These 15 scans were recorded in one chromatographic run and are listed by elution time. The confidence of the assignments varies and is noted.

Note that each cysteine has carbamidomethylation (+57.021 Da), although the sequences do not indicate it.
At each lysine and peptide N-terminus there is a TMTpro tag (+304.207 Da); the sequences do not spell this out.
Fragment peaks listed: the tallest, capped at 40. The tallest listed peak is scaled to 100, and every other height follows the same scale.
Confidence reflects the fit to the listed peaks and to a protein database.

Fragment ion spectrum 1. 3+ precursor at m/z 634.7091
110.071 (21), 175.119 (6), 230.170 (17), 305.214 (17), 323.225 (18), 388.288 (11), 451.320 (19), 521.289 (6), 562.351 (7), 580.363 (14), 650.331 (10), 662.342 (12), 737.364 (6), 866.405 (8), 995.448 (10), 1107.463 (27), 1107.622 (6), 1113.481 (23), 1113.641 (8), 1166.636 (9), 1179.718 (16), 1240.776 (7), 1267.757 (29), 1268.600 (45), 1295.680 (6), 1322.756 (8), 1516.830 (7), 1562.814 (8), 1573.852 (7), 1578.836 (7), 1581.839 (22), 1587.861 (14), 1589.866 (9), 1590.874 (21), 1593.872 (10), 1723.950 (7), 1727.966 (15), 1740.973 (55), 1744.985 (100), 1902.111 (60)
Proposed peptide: QNDLKDEK
Posterior probability: 90%
Modified residues: only the fixed ones | Monoisotopic mass: 1901.1040 Da | Explained intensity: 20% | Bonds covered: 3 of 7 | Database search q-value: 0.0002
What each peak is:
- tag ion, 305.214
- y1, 451.320
- y2-H2O, 562.351
- y2, 580.363
- b3, 662.342
- y5, 1240.776
- b6, 1322.756
- precursor, 1902.111

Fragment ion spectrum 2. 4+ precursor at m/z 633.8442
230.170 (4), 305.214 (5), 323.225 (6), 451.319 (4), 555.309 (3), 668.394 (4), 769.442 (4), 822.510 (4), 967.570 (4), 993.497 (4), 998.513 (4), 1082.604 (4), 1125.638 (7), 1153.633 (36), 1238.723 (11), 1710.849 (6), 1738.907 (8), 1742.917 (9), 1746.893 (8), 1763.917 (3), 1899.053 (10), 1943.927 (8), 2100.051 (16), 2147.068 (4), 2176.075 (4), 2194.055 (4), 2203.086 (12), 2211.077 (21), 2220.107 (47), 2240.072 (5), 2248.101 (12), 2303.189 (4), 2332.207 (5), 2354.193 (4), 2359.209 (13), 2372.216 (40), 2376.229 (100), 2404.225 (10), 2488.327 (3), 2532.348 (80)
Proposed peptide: SYLTPVRDEESESQRK
Posterior probability: 90%
Modified residues: only the fixed ones | Monoisotopic mass: 2531.3477 Da | Explained intensity: 22% | Bonds covered: 5 of 15 | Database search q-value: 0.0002
What each peak is:
- tag ion, 305.214
- y1, 451.319
- b2, 555.309
- b3, 668.394
- b4, 769.442
- y4, 822.510
- b12, 1710.849
- y12-NH3, 1746.893
- y12, 1763.917
- precursor, 2532.348

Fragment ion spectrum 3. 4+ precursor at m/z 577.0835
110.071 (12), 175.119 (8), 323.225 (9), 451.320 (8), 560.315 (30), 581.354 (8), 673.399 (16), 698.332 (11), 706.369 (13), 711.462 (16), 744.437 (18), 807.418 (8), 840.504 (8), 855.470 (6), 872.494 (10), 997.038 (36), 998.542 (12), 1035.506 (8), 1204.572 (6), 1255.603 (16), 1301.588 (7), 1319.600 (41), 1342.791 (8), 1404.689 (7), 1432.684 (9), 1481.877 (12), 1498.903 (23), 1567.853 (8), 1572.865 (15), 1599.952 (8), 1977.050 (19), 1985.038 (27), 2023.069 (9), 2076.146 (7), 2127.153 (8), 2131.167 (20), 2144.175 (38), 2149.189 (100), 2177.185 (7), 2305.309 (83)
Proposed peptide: GSQETPKEELGLRPR
Posterior probability: 90%
Modified residues: only the fixed ones | Monoisotopic mass: 2304.3047 Da | Explained intensity: 26% | Bonds covered: 5 of 14 | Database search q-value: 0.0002
What each peak is:
- y1, 175.119
- y5-NH3, 581.354
- b4, 706.369
- y6, 711.462
- b5, 807.418
- y7, 840.504
- y10-NH3, 1481.877
- y10, 1498.903
- y11, 1599.952
- precursor, 2305.309

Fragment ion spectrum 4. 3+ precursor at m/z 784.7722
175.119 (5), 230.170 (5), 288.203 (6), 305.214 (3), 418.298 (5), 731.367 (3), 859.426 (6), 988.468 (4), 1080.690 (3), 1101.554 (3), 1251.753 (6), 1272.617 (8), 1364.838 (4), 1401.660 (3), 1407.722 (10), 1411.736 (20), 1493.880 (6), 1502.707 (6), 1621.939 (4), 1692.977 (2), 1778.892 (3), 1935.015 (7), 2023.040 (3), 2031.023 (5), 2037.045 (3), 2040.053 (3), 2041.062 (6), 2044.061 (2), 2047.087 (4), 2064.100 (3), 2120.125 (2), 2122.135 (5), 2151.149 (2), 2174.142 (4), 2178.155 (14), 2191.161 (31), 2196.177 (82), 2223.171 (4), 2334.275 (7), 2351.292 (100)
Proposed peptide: IKTEGNLEQANEELR
Posterior probability: 99%
Modified residues: only the fixed ones | Monoisotopic mass: 2351.2942 Da | Explained intensity: 22% | Bonds covered: 11 of 14 | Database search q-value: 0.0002
What each peak is:
- y1, 175.119
- y2, 288.203
- tag ion, 305.214
- b1, 418.298
- y6, 731.367
- y7, 859.426
- y8, 988.468
- b4, 1080.690
- y9, 1101.554
- b6, 1251.753
- y11, 1272.617
- b7, 1364.838
- y12, 1401.660
- b8, 1493.880
- y13, 1502.707
- b9, 1621.939
- b10, 1692.977
- y14, 1935.015
- b13-H2O, 2047.087

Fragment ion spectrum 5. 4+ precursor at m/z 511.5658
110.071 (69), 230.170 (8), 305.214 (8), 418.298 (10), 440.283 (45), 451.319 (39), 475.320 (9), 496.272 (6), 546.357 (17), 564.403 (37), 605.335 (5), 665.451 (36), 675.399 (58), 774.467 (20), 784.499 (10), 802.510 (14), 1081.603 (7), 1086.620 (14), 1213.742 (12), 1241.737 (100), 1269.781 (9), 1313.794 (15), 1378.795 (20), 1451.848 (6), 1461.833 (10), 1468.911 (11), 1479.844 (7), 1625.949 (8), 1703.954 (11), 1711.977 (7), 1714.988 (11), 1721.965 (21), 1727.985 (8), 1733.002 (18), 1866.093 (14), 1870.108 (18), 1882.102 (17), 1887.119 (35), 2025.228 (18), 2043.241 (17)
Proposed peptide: LGASPLHVDLATLK
Posterior probability: 99%
Modified residues: only the fixed ones | Monoisotopic mass: 2042.2385 Da | Explained intensity: 37% | Bonds covered: 6 of 13 | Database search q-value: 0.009
What each peak is:
- imm H, 110.071
- tag ion, 305.214
- b1, 418.298
- y1, 451.319
- b2, 475.320
- b3, 546.357
- y2, 564.403
- y3, 665.451
- b11, 1378.795
- a12, 1451.848
- b12-H2O, 1461.833
- b12, 1479.844
- y13, 1625.949
- precursor, 2043.241

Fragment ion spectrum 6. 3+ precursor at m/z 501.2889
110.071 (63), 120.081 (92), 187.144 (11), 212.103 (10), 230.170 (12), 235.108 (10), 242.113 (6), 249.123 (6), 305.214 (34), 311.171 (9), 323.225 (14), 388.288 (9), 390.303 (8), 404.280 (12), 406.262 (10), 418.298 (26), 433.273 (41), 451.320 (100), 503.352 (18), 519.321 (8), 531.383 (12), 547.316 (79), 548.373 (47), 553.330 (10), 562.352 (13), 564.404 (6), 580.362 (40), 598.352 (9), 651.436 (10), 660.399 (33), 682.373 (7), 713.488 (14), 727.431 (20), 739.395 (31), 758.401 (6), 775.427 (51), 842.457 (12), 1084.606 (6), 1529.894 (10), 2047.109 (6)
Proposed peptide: QNLDFEK
Posterior probability: 99%
Modified residues: only the fixed ones | Monoisotopic mass: 1500.8433 Da | Explained intensity: 57% | Bonds covered: 6 of 6 | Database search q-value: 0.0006
What each peak is:
- imm F, 120.081
- tag ion, 305.214
- b1, 433.273
- y1, 451.320
- a2, 519.321
- b2, 547.316
- y2-H2O, 562.352
- y2, 580.362
- b3, 660.399
- y3, 727.431
- b4-NH3, 758.401
- b4, 775.427
- y4, 842.457

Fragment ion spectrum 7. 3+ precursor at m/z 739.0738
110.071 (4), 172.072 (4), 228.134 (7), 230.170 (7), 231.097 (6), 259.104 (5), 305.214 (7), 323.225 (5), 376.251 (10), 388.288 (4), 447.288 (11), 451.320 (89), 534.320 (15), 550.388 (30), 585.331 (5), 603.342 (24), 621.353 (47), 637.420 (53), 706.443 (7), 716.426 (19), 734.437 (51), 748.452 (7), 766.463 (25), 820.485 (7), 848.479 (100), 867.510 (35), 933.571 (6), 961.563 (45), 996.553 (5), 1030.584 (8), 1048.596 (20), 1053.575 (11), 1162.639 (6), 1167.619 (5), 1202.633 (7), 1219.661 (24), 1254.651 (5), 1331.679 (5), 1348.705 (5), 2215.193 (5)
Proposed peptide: AASSLNLSNGETESVK
Posterior probability: 99%
Modified residues: only the fixed ones | Monoisotopic mass: 2214.1989 Da | Explained intensity: 97% | Bonds covered: 15 of 15 | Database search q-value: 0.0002
What each peak is:
- NG internal, 172.072
- LN internal, 228.134
- ET internal, 231.097
- SNG internal, 259.104
- tag ion, 305.214
- b1, 376.251
- b2, 447.288
- y1, 451.320
- b3, 534.320
- y2, 550.388
- b4-H2O, 603.342
- b4, 621.353
- y3, 637.420
- a5, 706.443
- b5-H2O, 716.426
- b5, 734.437
- y4-H2O, 748.452
- y4, 766.463
- a6, 820.485
- b6, 848.479
- y5, 867.510
- a7, 933.571
- b7, 961.563
- y6, 996.553
- b8-H2O, 1030.584
- b8, 1048.596
- y7, 1053.575
- b9, 1162.639
- y8, 1167.619
- b10-NH3, 1202.633
- b10, 1219.661
- y9, 1254.651
- b11-NH3, 1331.679
- b11, 1348.705
- precursor, 2215.193

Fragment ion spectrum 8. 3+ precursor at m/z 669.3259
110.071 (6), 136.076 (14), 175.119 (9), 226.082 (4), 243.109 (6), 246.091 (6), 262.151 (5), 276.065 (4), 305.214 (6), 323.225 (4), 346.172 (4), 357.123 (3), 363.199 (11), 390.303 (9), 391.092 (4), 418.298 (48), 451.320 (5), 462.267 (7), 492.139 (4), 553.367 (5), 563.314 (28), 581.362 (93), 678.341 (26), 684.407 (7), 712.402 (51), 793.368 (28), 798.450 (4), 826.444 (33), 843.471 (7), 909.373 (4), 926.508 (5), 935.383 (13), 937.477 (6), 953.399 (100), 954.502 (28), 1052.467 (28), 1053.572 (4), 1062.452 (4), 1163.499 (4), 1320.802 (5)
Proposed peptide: IYMNQVCDDTVTSR
Posterior probability: 99%
Modified residues: only the fixed ones | Monoisotopic mass: 2004.9570 Da | Explained intensity: 94% | Bonds covered: 13 of 13 | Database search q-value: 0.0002
What each peak is:
- imm Y, 136.076
- y1, 175.119
- NQ internal, 243.109
- MN internal, 246.091
- y2, 262.151
- CD internal, 276.065
- tag ion, 305.214
- y3-NH3, 346.172
- y3, 363.199
- a1, 390.303
- CDD internal, 391.092
- b1, 418.298
- y4, 462.267
- CDDT internal, 492.139
- a2, 553.367
- y5, 563.314
- b2, 581.362
- y6, 678.341
- a3, 684.407
- b3, 712.402
- y7, 793.368
- a4, 798.450
- b4, 826.444
- a5, 926.508
- y8-H2O, 935.383
- b5-NH3, 937.477
- y8, 953.399
- b5, 954.502
- y9, 1052.467
- b6, 1053.572
- y10-NH3, 1163.499

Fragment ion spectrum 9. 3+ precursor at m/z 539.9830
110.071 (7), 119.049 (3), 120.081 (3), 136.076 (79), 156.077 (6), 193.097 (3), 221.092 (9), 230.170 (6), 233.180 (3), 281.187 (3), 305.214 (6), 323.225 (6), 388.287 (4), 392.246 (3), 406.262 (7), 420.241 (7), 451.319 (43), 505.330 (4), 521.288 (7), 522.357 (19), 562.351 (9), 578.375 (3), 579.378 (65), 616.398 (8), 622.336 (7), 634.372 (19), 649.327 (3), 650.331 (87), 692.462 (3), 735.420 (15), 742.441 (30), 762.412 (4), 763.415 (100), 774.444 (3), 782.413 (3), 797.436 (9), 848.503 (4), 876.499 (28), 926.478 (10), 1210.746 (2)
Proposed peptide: DTELIYGAK
Posterior probability: 99%
Modified residues: only the fixed ones | Monoisotopic mass: 1616.9271 Da | Explained intensity: 82% | Bonds covered: 8 of 8 | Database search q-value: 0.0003
What each peak is:
- imm Y, 136.076
- YG-CO internal, 193.097
- YG internal, 221.092
- tag ion, 305.214
- a1, 392.246
- b1, 420.241
- y1, 451.319
- y2-NH3, 505.330
- b2, 521.288
- y2, 522.357
- y3-NH3, 562.351
- y3, 579.378
- a3, 622.336
- b3, 650.331
- a4, 735.420
- y4, 742.441
- b4, 763.415
- a5, 848.503
- b5, 876.499

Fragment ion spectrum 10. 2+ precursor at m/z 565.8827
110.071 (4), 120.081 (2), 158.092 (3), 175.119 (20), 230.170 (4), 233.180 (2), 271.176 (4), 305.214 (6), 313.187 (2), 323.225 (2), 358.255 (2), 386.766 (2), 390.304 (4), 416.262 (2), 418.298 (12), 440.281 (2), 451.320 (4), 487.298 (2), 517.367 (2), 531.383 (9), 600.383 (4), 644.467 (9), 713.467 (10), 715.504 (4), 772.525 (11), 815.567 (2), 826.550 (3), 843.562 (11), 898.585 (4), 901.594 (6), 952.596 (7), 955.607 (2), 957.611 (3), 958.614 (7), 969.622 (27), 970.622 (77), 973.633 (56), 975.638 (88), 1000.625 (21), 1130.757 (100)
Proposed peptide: LILAGALR
Posterior probability: 99%
Modified residues: only the fixed ones | Monoisotopic mass: 1129.7508 Da | Explained intensity: 39% | Bonds covered: 7 of 7 | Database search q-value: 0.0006
What each peak is:
- y1-NH3, 158.092
- y1, 175.119
- y2-NH3, 271.176
- tag ion, 305.214
- a1, 390.304
- y4, 416.262
- b1, 418.298
- y5, 487.298
- b2, 531.383
- y6, 600.383
- b3, 644.467
- y7, 713.467
- b4, 715.504
- b5, 772.525
- a6, 815.567
- b6, 843.562
- precursor, 1130.757

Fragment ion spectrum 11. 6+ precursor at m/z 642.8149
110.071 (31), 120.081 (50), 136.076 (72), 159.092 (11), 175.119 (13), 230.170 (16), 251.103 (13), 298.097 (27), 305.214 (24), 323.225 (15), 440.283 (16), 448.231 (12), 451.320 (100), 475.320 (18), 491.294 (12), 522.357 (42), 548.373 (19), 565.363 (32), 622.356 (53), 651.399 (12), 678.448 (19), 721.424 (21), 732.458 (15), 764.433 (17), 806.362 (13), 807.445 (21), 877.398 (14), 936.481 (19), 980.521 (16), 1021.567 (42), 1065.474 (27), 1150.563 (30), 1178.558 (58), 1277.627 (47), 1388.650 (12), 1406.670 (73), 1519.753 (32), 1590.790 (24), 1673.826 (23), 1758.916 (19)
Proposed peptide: CHQYDGLVELATICALCNDSALDYNEAK
Posterior probability: 90%
Modified residues: only the fixed ones | Monoisotopic mass: 3850.8461 Da | Explained intensity: 54% | Bonds covered: 9 of 27 | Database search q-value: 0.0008
What each peak is:
- imm H, 110.071
- imm Y, 136.076
- tag ion, 305.214
- y1, 451.320
- y2, 522.357
- y3, 651.399
- b6, 1065.474
- a7, 1150.563
- b7, 1178.558
- b8, 1277.627
- b9-H2O, 1388.650
- b9, 1406.670
- b10, 1519.753
- b11, 1590.790
- b12-H2O, 1673.826

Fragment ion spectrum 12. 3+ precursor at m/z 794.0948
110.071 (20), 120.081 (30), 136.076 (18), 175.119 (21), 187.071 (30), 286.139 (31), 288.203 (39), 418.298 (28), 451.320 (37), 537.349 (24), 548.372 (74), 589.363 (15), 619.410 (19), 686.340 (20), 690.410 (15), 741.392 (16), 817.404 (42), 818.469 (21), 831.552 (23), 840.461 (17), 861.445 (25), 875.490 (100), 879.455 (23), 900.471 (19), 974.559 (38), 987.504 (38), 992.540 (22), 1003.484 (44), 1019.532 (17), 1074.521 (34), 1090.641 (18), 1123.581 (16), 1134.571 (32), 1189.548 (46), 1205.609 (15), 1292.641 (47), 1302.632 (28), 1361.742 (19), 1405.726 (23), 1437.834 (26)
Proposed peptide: EAVSEGAAPGTVVALFSVTDR
Posterior probability: 60%
Runners-up: other - 40%
What each peak is:
- imm F, 120.081
- y1, 175.119
- b8, 1019.532
- y13, 1361.742

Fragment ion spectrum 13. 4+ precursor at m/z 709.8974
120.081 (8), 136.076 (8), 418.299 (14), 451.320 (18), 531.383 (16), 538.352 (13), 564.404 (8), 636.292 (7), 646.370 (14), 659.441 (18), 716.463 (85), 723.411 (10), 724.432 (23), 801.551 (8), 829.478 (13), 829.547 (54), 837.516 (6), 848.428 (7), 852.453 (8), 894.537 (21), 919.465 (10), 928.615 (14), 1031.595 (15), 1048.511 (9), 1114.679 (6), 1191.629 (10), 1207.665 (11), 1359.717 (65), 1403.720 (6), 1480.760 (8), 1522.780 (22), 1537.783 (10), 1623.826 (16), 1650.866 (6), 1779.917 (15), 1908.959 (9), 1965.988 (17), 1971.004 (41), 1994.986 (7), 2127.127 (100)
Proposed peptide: ILQGLVEGVTYPACHGIWSK
Posterior probability: 99%
Modified residues: only the fixed ones | Monoisotopic mass: 2835.5603 Da | Explained intensity: 61% | Bonds covered: 18 of 19 | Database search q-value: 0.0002
What each peak is:
- imm Y, 136.076
- b1, 418.299
- y1, 451.320
- b2, 531.383
- y2, 538.352
- PACHGI internal, 636.292
- b3, 659.441
- b4, 716.463
- y3, 724.432
- a5, 801.551
- b5, 829.547
- y4, 837.516
- y5, 894.537
- b6, 928.615
- y6, 1031.595
- b8, 1114.679
- y7, 1191.629
- y9, 1359.717
- y10, 1522.780
- y11, 1623.826
- y13, 1779.917
- y14, 1908.959
Another precursor seems to contribute: RFDEILEASDGIMVAR [z=3] - y6 646.370, b3 723.411, y8 848.428, b4 852.453, y9 919.465, y10 1048.511, b7 1207.665, y13 1403.720, b10 1480.760, b11 1537.783, b12 1650.866

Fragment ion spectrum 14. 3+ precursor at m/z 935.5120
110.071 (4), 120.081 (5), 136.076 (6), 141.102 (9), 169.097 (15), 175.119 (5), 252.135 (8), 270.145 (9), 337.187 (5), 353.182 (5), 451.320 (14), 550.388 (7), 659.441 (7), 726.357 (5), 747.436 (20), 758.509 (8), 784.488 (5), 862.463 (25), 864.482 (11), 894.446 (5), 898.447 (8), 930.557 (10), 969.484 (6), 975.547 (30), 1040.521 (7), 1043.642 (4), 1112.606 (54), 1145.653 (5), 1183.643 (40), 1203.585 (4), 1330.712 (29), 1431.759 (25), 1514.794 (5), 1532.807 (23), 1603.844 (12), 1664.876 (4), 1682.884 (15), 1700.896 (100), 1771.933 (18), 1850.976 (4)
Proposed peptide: QILVGDIGDTVEDPYTSFVK
Posterior probability: 90%
Modified residues: only the fixed ones | Monoisotopic mass: 2803.5141 Da | Explained intensity: 12% | Bonds covered: 8 of 19 | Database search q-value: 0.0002
What each peak is:
- imm F, 120.081
- imm Y, 136.076
- y1, 451.320
- y2, 550.388
- b3, 659.441
- b4, 758.509
- y4, 784.488
- b6, 930.557
- b7, 1043.642
- y7, 1145.653

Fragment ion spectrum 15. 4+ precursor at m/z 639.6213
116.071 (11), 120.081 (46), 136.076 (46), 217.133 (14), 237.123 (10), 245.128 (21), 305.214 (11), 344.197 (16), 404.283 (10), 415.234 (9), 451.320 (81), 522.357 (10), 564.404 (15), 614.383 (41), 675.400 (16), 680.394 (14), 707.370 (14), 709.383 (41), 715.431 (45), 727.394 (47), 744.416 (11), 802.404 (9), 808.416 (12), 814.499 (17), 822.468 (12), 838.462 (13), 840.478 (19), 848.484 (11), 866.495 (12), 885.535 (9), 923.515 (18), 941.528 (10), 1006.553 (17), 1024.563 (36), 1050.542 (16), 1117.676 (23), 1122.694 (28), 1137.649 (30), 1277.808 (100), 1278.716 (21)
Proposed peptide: TYASLTTLPFVATAVTYK
Posterior probability: 90%
Modified residues: only the fixed ones | Monoisotopic mass: 2554.4544 Da | Explained intensity: 60% | Bonds covered: 8 of 17 | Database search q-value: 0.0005
What each peak is:
- imm F, 120.081
- imm Y, 136.076
- PF-CO internal, 217.133
- PF internal, 245.128
- tag ion, 305.214
- PFV internal, 344.197
- PFVA internal, 415.234
- y1, 451.320
- y2, 614.383
- b4-H2O, 709.383
- y3, 715.431
- b4, 727.394
- y4, 814.499
- b5-H2O, 822.468
- b5, 840.478
- y5, 885.535
- b6-H2O, 923.515
- b6, 941.528
- b7-H2O, 1024.563
- b8-H2O, 1137.649

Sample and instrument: Species: Rattus norvegicus. Conditions of this sample: material: hippocampus; time: young adult (8 weeks old at start); tmt mix: ethanol gavage and water gavage rats; fraction: 24. The digesting enzyme was trypsin. Source instrument: Q Exactive HF.